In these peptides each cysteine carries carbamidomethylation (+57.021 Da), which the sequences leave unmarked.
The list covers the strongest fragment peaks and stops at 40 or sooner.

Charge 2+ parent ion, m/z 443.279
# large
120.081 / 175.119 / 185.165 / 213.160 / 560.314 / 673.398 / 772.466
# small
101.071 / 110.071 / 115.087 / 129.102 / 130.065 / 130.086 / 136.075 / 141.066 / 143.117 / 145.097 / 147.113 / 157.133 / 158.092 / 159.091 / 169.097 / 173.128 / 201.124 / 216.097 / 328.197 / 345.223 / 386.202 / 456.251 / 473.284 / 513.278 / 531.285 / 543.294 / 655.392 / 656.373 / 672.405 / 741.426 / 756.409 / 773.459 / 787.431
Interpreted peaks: y1 at 175.12, y3 at 345.22, y4 at 473.28, y5 at 560.31, y6 at 673.40, y7 at 772.47, b2 at 213.16, y1-NH3 at 158.09, y3-NH3 at 328.20, y4-NH3 at 456.25, y6-H2O at 655.39, y6-NH3 at 656.37, a2 at 185.17, int(IS-CO) at 173.13, int(IS) at 201.12, int(SQ) at 216.10, int(ISQG) at 386.20, imm Q at 101.07
Top candidate: LVISQGLR - 99%
PTMs: none | Monoisotopic mass: 884.5444 Da | Bond coverage: 6 of 7 | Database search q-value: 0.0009 | Observed mass: 884.543 Da | Stretches of unproven order: G6-L7

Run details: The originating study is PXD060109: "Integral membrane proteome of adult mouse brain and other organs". The sample under study is from Mus musculus. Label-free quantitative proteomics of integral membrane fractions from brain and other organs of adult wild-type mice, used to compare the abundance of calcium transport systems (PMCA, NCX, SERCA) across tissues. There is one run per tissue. Conditions of this sample: genotype: wild type; material: heart; extract: integral membrane fraction (carbonate-extracted); time: adult. Proteolytic enzyme: trypsin.